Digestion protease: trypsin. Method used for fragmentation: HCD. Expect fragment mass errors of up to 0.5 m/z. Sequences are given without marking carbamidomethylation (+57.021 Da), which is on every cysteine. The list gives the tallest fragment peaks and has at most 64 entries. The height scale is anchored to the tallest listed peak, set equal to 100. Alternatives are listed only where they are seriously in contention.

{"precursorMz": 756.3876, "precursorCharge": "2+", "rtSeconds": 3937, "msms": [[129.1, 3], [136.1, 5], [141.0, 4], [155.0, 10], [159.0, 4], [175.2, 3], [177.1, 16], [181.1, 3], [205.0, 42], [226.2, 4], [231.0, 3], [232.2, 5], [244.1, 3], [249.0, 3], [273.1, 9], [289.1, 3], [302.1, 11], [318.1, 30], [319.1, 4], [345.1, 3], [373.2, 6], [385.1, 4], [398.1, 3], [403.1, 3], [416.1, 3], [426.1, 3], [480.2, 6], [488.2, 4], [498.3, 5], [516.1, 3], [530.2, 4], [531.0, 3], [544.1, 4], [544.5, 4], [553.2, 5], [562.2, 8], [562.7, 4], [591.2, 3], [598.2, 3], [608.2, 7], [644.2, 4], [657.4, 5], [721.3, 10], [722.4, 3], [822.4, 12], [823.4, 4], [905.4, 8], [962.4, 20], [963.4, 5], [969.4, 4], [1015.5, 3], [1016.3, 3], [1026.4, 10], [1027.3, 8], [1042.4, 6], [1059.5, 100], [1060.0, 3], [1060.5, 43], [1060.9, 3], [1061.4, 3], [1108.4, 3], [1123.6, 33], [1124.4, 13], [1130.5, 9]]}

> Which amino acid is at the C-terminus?
Arginine, R.

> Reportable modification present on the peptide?
Yes, the peptide has oxidation on M12.

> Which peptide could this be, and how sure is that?
GFLAPGFTLQTM(ox)GR
ID confidence: 0.99
Also possible: none in contention

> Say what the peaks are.
* 175.2 = y1
* 177.1 = a2
* 205.0 = b2
* 232.2 = y2
* 318.1 = b3
* 480.2 = y4
* 562.2 = y10(2+)
* 591.2 = y5-17
* 608.2 = y5
* 721.3 = y6
* 722.4 = y6 iso1
* 822.4 = y7
* 823.4 = y7 iso1
* 969.4 = y8
* 1015.5 = b10-17
* 1026.4 = y9
* 1027.3 = y9 iso1
* 1123.6 = y10
* 1124.4 = y10 iso1

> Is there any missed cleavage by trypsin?
Missed sites: 0.

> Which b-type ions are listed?
b2 and b3.

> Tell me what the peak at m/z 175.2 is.
The peak at m/z 175.2 belongs to y1, i.e. the last residue (R), charge 1+.